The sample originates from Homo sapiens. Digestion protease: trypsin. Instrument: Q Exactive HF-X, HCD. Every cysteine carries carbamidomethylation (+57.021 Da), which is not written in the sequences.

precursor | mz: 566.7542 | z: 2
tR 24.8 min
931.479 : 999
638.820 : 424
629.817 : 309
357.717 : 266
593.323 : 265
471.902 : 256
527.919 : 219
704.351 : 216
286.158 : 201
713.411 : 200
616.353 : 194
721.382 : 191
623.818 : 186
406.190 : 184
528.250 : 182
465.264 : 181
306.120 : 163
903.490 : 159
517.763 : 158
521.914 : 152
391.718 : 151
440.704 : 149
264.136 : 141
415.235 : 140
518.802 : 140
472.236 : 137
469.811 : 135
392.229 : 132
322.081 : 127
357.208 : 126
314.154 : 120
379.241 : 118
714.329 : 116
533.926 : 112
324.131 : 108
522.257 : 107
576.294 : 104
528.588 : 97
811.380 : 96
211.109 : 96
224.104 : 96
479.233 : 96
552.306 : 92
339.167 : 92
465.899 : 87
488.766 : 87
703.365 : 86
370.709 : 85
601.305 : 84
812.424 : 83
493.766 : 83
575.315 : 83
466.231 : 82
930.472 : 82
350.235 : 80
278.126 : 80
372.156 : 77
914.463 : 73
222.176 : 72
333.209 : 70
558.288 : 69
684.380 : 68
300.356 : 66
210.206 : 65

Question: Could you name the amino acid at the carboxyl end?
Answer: The residue is lysine (K).

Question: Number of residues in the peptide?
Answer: Residues: 9.

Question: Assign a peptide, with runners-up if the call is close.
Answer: MS[+79.9663]LQQDQAK[+4.0251]
Estimated probability: 0.99
Runners-up: nothing close

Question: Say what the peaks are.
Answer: 222.18 (y2), 314.15 (b3-H3PO4), 333.21 (y3-NH3), 350.24 (y3), 465.26 (y4), 517.76 (p-H3PO4^2+), 575.32 (y5-H2O), 576.29 (y5-NH3), 593.32 (y5), 703.37 (y6-H2O), 704.35 (y6-NH3), 721.38 (y6), 903.49 (y8-H3PO4)

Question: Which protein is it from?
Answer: E3 ubiquitin-protein ligase MYCBP2 (MYCBP2, O75592), residues 2318 to 2326.

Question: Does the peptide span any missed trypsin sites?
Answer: Missed sites: 0.